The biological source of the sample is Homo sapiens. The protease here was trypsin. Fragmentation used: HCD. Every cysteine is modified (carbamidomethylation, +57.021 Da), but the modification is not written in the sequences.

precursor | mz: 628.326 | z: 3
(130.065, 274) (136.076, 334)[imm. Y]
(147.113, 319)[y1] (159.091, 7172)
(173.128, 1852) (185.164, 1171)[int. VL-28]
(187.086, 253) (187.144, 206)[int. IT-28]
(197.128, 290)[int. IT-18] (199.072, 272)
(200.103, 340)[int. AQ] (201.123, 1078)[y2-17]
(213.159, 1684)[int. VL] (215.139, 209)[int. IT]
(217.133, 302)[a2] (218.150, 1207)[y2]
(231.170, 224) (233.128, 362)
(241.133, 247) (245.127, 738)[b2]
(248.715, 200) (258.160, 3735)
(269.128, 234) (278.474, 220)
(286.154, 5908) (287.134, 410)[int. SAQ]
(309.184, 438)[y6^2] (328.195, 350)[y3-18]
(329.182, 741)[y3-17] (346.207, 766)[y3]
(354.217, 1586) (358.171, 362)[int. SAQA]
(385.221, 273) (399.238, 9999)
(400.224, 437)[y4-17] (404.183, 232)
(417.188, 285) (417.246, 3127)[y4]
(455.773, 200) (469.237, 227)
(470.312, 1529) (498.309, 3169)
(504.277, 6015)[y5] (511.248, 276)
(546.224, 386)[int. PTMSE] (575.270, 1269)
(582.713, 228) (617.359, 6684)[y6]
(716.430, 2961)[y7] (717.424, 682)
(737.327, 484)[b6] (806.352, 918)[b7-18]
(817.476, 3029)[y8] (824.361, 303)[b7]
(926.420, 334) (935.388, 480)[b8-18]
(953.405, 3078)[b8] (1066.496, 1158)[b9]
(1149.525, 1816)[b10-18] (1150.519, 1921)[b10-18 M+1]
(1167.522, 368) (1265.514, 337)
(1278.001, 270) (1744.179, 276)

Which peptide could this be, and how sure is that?
FPYPTMSEITVLSAQAK
Certainty: 0.99
Also possible: none

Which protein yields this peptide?
Zinc fingers and homeoboxes protein 1 (ZHX1, Q9UKY1), residues 306 to 322.

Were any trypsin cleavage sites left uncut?
No.

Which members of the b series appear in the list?
b2, b6, b7, b8 and b9.